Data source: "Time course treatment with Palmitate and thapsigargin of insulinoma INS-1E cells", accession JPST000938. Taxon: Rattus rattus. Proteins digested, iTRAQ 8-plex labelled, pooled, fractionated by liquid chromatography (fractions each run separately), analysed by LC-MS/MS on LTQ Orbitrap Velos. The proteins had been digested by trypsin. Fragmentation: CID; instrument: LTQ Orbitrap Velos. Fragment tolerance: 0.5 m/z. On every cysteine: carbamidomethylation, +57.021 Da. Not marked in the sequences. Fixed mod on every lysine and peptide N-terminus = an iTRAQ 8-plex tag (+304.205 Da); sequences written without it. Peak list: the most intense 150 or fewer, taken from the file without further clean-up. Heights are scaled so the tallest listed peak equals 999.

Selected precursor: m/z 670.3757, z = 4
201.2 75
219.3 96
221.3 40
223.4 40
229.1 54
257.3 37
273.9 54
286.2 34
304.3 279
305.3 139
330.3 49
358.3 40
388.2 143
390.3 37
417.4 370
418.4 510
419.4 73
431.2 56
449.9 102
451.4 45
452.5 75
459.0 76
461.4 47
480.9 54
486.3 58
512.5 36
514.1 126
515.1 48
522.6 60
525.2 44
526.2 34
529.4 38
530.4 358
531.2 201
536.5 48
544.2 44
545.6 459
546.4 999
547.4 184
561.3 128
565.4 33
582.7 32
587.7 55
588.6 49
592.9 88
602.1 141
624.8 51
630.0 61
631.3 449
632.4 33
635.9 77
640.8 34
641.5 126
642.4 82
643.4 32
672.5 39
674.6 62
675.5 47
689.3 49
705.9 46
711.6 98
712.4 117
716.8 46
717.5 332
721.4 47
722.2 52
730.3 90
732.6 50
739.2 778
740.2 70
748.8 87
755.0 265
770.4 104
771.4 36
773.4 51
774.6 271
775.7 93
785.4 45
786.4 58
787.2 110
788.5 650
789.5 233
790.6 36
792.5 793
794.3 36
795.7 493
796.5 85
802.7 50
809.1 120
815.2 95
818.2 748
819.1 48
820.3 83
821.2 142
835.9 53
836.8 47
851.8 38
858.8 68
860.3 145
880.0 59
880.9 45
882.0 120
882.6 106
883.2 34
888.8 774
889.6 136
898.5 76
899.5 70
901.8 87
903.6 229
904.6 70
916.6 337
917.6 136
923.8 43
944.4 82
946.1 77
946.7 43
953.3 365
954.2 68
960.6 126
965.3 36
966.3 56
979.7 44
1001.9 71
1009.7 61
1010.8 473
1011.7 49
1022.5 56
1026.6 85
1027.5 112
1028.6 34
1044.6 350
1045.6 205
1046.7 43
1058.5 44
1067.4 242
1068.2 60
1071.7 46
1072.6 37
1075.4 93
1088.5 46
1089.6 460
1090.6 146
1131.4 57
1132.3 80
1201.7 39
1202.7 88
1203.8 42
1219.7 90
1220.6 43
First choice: LQLDEGELKQQEELIER (prob. 0.99)
Modifications: only the fixed ones
Molecular formula: C102[13C]14H196N30[15N]2O39
Mass error: -0.4 ppm
Protein: Polypeptide N-acetylgalactosaminyltransferase (Galnt4, Q3KR95)
Location: 83-99
Measured neutral mass: 2677.474 Da
Assigned peaks: 286.2 (y(2)-H2O); 304.3 (y(2)); 417.4 (y(3)); 418.4 (b(1)); 419.4 (b(1) M+1); 529.4 (b(2)-NH3); 530.4 (y(4)); 546.4 (b(2)); 547.4 (b(2) M+1); 592.9 (b(8)-H2O++ or y(12)+++); 602.1 (b(8)++); 641.5 (b(3)-H2O or y(5)-H2O); 739.2 (y(9)++); 774.6 (b(4)); 775.7 (b(4) M+1); 788.5 (y(6)); 789.5 (y(6) M+1); 795.7 (y(10)++); 809.1 (b(9)-H2O++); 818.2 (b(9)++); 860.3 (y(11)++); 882.0 (b(10)++); 888.8 (y(12)++); 898.5 (y(7)-H2O); 903.6 (b(5)); 904.6 (b(5) M+1); 916.6 (y(7)); 917.6 (y(7) M+1); 953.3 (y(13)++); 960.6 (b(6)); 1010.8 (y(14)++ or b(12)++); 1026.6 (y(8)-H2O); 1027.5 (y(8)-NH3); 1028.6 (y(8)-NH3 M+1); 1044.6 (y(8)); 1045.6 (y(8) M+1); 1067.4 (y(15)++); 1071.7 (b(7)-H2O); 1075.4 (b(13)++); 1089.6 (b(7)); 1090.6 (b(7) M+1); 1202.7 (b(8)); 1203.8 (b(8) M+1)